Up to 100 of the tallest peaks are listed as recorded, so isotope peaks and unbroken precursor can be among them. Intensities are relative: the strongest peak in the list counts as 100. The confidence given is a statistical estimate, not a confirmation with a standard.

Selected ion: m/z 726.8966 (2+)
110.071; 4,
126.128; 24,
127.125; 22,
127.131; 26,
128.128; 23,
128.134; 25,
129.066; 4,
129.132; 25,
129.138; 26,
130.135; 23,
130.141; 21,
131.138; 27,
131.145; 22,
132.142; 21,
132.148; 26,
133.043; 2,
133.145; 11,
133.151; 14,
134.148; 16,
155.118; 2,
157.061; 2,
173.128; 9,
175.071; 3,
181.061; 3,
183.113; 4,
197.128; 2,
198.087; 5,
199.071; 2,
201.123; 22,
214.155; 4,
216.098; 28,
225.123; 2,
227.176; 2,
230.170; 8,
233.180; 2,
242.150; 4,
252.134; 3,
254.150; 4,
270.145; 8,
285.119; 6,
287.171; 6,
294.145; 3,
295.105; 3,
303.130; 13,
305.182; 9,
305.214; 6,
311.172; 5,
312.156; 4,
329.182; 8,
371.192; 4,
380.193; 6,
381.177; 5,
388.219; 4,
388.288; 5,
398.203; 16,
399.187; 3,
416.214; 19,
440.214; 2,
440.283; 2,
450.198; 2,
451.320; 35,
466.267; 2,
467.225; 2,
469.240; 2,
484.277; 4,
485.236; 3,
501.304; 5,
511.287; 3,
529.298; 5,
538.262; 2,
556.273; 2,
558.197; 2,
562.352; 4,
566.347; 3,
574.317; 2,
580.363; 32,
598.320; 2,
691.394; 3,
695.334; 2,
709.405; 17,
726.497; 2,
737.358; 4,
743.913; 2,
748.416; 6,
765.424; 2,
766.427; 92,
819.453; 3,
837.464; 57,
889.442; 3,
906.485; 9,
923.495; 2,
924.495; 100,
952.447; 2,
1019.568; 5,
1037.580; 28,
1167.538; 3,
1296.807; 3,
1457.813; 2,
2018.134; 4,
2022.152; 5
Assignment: LSSQLSAGEEK[+304.2071]
Conf.: confident
Modified residues: a TMTpro tag on K11; Calculated monoisotopic mass: 1451.7792 Da; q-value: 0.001; Protein match: Protein LYRIC (Mtdh, Q9Z1W6); Residues whose order the peaks leave open: L1-S2, S3-Q4
Labelled peaks: reporter ion = 126.128 | reporter ion = 127.125 | reporter ion = 127.131 | reporter ion = 128.128 | reporter ion = 128.134 | int. AG = 129.066 | reporter ion = 129.132 | reporter ion = 129.138 | reporter ion = 130.135 | reporter ion = 130.141 | reporter ion = 131.138 | reporter ion = 131.145 | reporter ion = 132.142 | reporter ion = 132.148 | reporter ion = 133.145 | reporter ion = 133.151 | reporter ion = 134.148 | int. SS-18 = 157.061 | a2 = 173.128 | int. SS = 175.071 | b2-18 = 183.113 | int. SQ-18 = 198.087 | b2 = 201.123 | int. QL-28 = 214.155 | int. SQ = 216.098 | int. QL = 242.150 | b3-18 = 270.145 | int. SSQ-18 = 285.119 | int. SSQ = 303.130 | tag ion = 305.214 | int. SQL-18 = 311.172 | int. SQL = 329.182 | a4 = 388.219 | b4-18 = 398.203 | b4-17 = 399.187 | b4 = 416.214 | y1 = 451.320 | a5 = 501.304 | b5-18 = 511.287 | b5 = 529.298 | y2-18 = 562.352 | y8-18^2 = 574.317 | y2 = 580.363 | b6-18 = 598.320 | y3-18 = 691.394 | y3 = 709.405 | y4-18 = 748.416 | y4 = 766.427 | y5-18 = 819.453 | y5 = 837.464 | y6-18 = 906.485 | y6 = 924.495 | y7-18 = 1019.568 | y7 = 1037.580

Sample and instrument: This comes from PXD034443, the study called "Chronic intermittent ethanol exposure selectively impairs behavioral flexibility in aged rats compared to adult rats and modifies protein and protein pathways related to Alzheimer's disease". Sample origin: Rattus norvegicus. The sample: material: hippocampus; time: young adult (8 weeks old at start); tmt mix: ethanol gavage and water gavage rats; fraction: 12. Digested with trypsin. Measured on Q Exactive HF.